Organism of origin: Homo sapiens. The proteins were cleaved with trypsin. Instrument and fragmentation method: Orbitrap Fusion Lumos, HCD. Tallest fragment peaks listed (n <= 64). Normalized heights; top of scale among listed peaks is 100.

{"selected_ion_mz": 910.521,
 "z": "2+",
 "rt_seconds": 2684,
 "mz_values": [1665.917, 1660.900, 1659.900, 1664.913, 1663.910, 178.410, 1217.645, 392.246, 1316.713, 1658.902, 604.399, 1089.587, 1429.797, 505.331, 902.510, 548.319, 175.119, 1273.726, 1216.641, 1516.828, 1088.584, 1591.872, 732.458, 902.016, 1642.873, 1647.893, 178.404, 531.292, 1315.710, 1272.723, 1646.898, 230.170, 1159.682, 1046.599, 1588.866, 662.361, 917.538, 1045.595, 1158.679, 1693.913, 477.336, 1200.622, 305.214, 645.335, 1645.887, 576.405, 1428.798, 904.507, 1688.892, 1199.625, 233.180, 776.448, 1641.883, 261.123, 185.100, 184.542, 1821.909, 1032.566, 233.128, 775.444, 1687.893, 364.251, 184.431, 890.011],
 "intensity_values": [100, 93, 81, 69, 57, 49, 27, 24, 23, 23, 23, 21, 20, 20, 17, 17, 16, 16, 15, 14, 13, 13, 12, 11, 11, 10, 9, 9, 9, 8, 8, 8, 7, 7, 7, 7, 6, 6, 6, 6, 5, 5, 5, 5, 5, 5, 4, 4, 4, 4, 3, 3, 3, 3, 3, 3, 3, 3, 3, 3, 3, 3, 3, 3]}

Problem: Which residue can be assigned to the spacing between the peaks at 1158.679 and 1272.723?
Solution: Taking the difference yields 114.044, in agreement with asparagine (N), residue mass 114.043.

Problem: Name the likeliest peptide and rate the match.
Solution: [+304.2071]-SLVQGQQLNPYLR [99%]

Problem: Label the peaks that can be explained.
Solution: 175.12 -> y1 | 305.21 -> cleaved tag | 364.25 -> a1 | 392.25 -> b1 | 477.34 -> a2 | 505.33 -> b2 | 531.29 -> y4-NH3 | 548.32 -> y4 | 576.41 -> a3 | 604.40 -> b3 | 645.34 -> y5-NH3 | 662.36 -> y5 | 732.46 -> b4 | 775.44 -> y6 | 917.54 -> b6 | 1045.60 -> b7 | 1046.60 -> b7 iso1 | 1088.58 -> y9 | 1158.68 -> b8 | 1159.68 -> b8 iso1 | 1199.63 -> y10-NH3 | 1200.62 -> y10-NH3 iso1 | 1216.64 -> y10 | 1272.72 -> b9 | 1315.71 -> y11 | 1428.80 -> y12

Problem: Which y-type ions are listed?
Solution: y1, y4, y5, y6, y9, y10, y11 and y12.

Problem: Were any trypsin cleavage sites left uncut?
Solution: The peptide contains none.

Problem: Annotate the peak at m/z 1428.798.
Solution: m/z 1428.798 corresponds to y12, i.e. the last 12 residues (LVQGQQLNPYLR), charge 1+.